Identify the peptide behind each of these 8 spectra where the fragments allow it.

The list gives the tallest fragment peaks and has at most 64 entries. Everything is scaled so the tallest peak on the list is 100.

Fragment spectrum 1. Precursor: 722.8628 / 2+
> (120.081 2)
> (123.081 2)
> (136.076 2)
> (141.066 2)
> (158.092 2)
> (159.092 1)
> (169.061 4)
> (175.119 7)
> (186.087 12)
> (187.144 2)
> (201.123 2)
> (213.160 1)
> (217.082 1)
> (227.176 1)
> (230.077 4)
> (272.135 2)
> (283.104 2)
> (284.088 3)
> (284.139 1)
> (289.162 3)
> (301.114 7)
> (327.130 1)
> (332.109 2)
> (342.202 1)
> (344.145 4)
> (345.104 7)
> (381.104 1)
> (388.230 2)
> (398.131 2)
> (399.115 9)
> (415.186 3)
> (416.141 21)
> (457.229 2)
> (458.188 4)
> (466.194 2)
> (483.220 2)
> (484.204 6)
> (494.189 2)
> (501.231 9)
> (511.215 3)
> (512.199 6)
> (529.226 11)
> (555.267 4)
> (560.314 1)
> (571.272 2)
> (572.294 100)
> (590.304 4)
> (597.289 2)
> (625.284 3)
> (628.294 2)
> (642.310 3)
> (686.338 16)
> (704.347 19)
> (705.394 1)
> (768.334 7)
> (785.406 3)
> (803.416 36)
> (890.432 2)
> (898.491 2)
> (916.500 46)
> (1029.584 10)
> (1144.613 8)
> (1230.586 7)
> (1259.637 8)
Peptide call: ANDDIIVNW[Oxidation]VNR
P(correct): 90%
Cleavages seen: 10 of 11; Species: Homo sapiens
Fragment matches: 158.092 -> a2 | 159.092 -> Imm-W | 169.061 -> b2-NH3 | 175.119 -> y1 | 186.087 -> b2 | 213.160 -> internal-IV | 227.176 -> internal-II | 230.077 -> internal-ND | 272.135 -> y2-NH3 | 283.104 -> b3-H2O | 284.088 -> b3-NH3 | 289.162 -> y2 | 301.114 -> b3 | 342.202 -> internal-DII | 344.145 -> internal-DDI | 345.104 -> internal-NDD | 388.230 -> y3 | 398.131 -> b4-H2O | 399.115 -> b4-NH3 | 416.141 -> b4 | 457.229 -> internal-DDII | 458.188 -> internal-NDDI | 501.231 -> a5 | 511.215 -> b5-H2O | 512.199 -> b5-NH3 | 529.226 -> b5 | 572.294 -> y4-H2O | 590.304 -> y4 | 625.284 -> b6-NH3 | 642.310 -> b6 | 704.347 -> y5 | 803.416 -> y6 | 916.500 -> y7 | 1029.584 -> y8 | 1144.613 -> y9 | 1259.637 -> y10

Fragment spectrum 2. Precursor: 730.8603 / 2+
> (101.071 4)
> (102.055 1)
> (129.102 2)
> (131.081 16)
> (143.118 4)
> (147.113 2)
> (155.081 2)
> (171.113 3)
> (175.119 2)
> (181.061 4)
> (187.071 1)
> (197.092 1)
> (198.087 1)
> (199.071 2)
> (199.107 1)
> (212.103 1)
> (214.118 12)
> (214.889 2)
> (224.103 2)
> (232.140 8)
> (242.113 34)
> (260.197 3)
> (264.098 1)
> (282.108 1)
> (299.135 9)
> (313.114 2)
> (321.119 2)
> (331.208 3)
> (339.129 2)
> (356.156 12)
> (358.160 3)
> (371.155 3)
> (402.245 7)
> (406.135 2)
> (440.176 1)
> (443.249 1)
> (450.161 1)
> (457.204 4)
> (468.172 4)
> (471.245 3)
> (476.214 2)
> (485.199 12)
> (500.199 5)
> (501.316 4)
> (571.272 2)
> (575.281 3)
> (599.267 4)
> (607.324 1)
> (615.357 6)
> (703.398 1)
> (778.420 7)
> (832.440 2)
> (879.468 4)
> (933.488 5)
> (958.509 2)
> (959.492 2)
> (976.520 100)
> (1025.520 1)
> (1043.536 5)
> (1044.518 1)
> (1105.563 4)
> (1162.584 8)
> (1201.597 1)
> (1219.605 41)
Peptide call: [Delta:H(2)C(2)]-SQGGEPTYNVAVGR
P(correct): 70%
Fragment matches: 101.071 -> Imm-Q | 102.055 -> Imm-E | 143.118 -> internal-VA-CO | 171.113 -> internal-VA | 175.119 -> y1 | 187.071 -> internal-GE | 199.107 -> internal-PT | 214.118 -> a2 | 224.103 -> b2-H2O | 232.140 -> y2 | 242.113 -> b2 | 282.108 -> b3-NH3 | 299.135 -> b3 | 331.208 -> y3 | 339.129 -> b4-NH3 | 356.156 -> b4 | 402.245 -> y4 | 457.204 -> a5 | 468.172 -> b5-NH3 | 476.214 -> internal-PTYN | 485.199 -> b5 | 501.316 -> y5 | 575.281 -> internal-PTYNV | 615.357 -> y6 | 778.420 -> y7 | 879.468 -> y8 | 958.509 -> y9-H2O | 959.492 -> y9-NH3 | 976.520 -> y9 | 1105.563 -> y10 | 1162.584 -> y11 | 1201.597 -> y12-H2O | 1219.605 -> y12

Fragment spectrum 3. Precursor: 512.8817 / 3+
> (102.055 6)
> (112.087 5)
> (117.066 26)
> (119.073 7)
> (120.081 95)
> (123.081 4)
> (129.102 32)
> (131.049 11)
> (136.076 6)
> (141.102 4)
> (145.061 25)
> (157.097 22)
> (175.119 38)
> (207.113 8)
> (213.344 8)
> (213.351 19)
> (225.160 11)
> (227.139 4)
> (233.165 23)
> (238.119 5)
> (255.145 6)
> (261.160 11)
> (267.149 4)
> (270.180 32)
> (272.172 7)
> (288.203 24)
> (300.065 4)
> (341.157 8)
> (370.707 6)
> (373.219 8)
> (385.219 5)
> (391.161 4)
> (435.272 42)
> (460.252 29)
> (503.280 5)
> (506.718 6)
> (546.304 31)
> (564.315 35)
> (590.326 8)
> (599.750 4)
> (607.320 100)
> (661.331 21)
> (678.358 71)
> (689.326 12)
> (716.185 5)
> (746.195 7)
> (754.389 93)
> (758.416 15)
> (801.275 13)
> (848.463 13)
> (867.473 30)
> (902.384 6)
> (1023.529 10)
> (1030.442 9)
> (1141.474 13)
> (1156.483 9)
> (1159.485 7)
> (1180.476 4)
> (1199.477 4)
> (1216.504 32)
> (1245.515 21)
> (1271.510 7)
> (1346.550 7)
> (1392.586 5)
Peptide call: GSFSEQGINEFLR + an iron(III) ion in place of three protons (+52.911 Da) (site open)
P(correct): 90%
Species: Homo sapiens
Fragment matches: 102.055 -> Imm-E | 112.087 -> Imm-R-NH3 | 117.066 -> a2 | 120.081 -> Imm-F | 145.061 -> b2 | 175.119 -> y1 | 288.203 -> y2 | 391.161 -> internal-NEF | 435.272 -> y3 | 546.304 -> y4-H2O | 564.315 -> y4 | 661.331 -> y5-NH3 | 678.358 -> y5 | 746.195 -> b7 | 848.463 -> y7 | 1245.515 -> y10 | 1392.586 -> y11

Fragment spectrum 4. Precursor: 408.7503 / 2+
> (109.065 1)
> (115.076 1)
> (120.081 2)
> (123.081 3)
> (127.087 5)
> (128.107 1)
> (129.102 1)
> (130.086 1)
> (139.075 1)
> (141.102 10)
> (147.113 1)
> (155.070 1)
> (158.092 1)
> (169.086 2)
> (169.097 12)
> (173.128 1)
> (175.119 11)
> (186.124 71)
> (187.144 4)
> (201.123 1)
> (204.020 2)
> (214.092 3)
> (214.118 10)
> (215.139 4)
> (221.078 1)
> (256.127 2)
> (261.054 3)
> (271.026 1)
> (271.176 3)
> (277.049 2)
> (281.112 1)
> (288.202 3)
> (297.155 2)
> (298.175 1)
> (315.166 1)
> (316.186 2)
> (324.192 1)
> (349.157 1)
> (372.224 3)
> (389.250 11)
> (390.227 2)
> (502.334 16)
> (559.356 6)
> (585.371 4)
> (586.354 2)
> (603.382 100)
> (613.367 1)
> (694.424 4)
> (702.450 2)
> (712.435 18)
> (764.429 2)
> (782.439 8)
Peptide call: NVTLTIR
P(correct): 99%
Cleavages seen: 6 of 6
Fragment matches: 158.092 -> y1-NH3 | 173.128 -> internal-VT-CO | 175.119 -> y1 | 186.124 -> a2 | 187.144 -> internal-TL-CO | 201.123 -> internal-VT | 214.118 -> b2 | 215.139 -> internal-TL | 271.176 -> y2-NH3 | 288.202 -> y2 | 297.155 -> b3-H2O | 298.175 -> internal-TLT-H2O | 315.166 -> b3 | 316.186 -> internal-TLT | 372.224 -> y3-NH3 | 389.250 -> y3 | 502.334 -> y4 | 585.371 -> y5-H2O | 586.354 -> y5-NH3 | 603.382 -> y5 | 702.450 -> y6

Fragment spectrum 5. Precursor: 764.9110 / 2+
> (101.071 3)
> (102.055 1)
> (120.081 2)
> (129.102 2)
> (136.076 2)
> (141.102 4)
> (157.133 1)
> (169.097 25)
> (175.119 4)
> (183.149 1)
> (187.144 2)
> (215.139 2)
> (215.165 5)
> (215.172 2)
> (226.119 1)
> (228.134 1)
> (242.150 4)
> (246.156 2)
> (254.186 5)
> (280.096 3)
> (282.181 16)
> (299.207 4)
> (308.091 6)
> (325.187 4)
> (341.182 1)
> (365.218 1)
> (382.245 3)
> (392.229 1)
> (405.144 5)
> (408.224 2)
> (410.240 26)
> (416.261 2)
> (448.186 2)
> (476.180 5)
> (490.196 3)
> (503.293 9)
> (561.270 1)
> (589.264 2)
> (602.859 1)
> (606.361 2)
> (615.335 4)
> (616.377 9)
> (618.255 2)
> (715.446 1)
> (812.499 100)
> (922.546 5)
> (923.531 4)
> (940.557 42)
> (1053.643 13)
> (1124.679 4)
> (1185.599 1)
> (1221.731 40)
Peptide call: C[Trioxidation]GVPAIQPVLSGLAR
P(correct): 85%
Cleavages seen: 11 of 14; Species: Bos taurus
Fragment matches: 101.071 -> Imm-Q | 141.102 -> internal-PA-CO | 169.097 -> internal-PA | 175.119 -> y1 | 226.119 -> internal-QP | 242.150 -> internal-IQ | 246.156 -> y2 | 280.096 -> a3 | 282.181 -> internal-PAI | 308.091 -> b3 | 325.187 -> internal-QPV | 405.144 -> b4 | 410.240 -> internal-PAIQ | 416.261 -> y4 | 448.186 -> a5 | 476.180 -> b5 | 503.293 -> y5 | 561.270 -> a6 | 589.264 -> b6 | 602.859 -> y12-NH3++ | 606.361 -> internal-PAIQPV | 616.377 -> y6 | 715.446 -> y7 | 812.499 -> y8 | 922.546 -> y9-H2O | 923.531 -> y9-NH3 | 940.557 -> y9 | 1053.643 -> y10 | 1124.679 -> y11 | 1221.731 -> y12

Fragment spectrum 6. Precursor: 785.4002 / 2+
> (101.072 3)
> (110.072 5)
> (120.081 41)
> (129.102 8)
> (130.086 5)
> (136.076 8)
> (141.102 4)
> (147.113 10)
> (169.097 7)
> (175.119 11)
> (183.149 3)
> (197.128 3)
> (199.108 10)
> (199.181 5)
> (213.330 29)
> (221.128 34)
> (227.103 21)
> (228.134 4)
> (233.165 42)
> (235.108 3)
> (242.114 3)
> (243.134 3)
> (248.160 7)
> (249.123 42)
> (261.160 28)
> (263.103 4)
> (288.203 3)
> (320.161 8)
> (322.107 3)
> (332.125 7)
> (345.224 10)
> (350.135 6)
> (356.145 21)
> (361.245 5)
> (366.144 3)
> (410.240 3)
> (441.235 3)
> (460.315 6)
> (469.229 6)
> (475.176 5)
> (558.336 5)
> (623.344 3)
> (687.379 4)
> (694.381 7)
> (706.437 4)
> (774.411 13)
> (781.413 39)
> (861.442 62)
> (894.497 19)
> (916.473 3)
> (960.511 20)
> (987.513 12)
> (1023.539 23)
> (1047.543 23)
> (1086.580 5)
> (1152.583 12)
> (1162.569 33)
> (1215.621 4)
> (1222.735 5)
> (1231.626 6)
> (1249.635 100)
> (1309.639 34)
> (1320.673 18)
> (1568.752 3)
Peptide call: FLFDSVSSQ[Deamidated]NVGLR
P(correct): 95%
Cleavages seen: 11 of 13; Species: Homo sapiens
Fragment matches: 120.081 -> Imm-F | 175.119 -> y1 | 233.165 -> a2 | 261.160 -> b2 | 288.203 -> y2 | 332.125 -> internal-FDS-H2O | 345.224 -> y3 | 350.135 -> internal-FDS | 558.336 -> y5 | 687.379 -> y6 | 774.411 -> y7 | 861.442 -> y8 | 960.511 -> y9 | 1047.543 -> y10 | 1162.569 -> y11 | 1309.639 -> y12

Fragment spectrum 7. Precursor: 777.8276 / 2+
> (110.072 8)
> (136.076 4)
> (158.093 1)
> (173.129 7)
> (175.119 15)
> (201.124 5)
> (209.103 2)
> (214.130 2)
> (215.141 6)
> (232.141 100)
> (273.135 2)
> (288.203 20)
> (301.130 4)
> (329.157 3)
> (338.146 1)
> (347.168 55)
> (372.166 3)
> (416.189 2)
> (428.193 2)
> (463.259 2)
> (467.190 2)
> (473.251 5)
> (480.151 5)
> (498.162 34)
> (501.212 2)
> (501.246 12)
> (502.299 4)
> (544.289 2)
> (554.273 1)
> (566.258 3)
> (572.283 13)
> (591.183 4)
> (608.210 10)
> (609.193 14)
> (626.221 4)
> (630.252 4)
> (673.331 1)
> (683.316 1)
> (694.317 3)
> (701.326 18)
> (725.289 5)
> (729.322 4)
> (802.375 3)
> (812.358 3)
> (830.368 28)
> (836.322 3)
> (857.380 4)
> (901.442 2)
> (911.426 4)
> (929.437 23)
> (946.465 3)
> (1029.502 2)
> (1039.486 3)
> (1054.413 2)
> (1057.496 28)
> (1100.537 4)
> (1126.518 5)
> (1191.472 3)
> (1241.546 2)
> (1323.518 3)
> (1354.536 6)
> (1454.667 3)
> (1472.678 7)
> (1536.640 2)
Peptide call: TVYHAEEVQC[Trioxidation]DGR
P(correct): 90%
Cleavages seen: 11 of 12; Species: Homo sapiens
Fragment matches: 110.072 -> Imm-H | 136.076 -> Imm-Y | 158.093 -> y1-NH3 | 173.129 -> a2 | 175.119 -> y1 | 201.124 -> b2 | 209.103 -> internal-HA | 214.130 -> y2-H2O | 232.141 -> y2 | 273.135 -> internal-YH-CO | 301.130 -> internal-YH | 329.157 -> y3-H2O | 338.146 -> internal-HAE | 347.168 -> y3 | 372.166 -> internal-YHA | 467.190 -> internal-HAEE | 473.251 -> a4 | 480.151 -> y4-H2O | 498.162 -> y4 | 501.212 -> internal-YHAE | 501.246 -> b4 | 544.289 -> a5 | 554.273 -> b5-H2O | 572.283 -> b5 | 608.210 -> y5-H2O | 609.193 -> y5-NH3 | 626.221 -> y5 | 673.331 -> a6 | 683.316 -> b6-H2O | 701.326 -> b6 | 725.289 -> y6 | 802.375 -> a7 | 812.358 -> b7-H2O | 830.368 -> b7 | 836.322 -> y7-H2O | 901.442 -> a8 | 911.426 -> b8-H2O | 929.437 -> b8 | 1029.502 -> a9 | 1039.486 -> b9-H2O | 1054.413 -> y9 | 1057.496 -> b9 | 1191.472 -> y10 | 1323.518 -> b11 | 1354.536 -> y11

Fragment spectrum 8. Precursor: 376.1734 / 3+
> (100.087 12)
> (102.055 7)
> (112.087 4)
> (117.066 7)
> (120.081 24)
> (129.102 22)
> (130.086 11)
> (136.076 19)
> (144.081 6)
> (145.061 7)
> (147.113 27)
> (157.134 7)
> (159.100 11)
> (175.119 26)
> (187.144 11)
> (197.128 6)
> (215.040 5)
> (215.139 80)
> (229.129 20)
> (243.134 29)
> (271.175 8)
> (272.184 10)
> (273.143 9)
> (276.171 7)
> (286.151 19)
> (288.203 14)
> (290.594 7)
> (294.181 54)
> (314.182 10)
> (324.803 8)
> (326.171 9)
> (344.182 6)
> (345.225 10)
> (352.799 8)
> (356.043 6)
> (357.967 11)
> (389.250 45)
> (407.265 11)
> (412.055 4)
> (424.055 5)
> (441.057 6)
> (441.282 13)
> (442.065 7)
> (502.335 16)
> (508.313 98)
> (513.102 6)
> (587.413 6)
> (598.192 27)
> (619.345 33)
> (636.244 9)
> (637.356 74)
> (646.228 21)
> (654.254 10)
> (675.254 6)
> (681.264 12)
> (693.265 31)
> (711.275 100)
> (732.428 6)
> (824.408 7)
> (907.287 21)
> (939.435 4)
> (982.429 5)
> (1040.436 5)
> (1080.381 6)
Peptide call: GSDQAIITLR with an iron(III) ion in place of three protons (+52.911 Da); the site is not settled
P(correct): 40%
Fragment matches: 112.087 -> Imm-R-NH3 | 117.066 -> a2 | 145.061 -> b2 | 175.119 -> y1 | 271.175 -> y2-NH3 | 288.203 -> y2 | 389.250 -> y3 | 441.057 -> b4 | 502.335 -> y4

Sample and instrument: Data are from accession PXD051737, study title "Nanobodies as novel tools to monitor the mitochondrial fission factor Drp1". The sample was prepared from Homo sapiens. The peptides come from proteins digested with trypsin. Spectra were acquired on Q Exactive HF. Processing: isotope clusters collapsed and converted to charge 1; other peaks left as measured.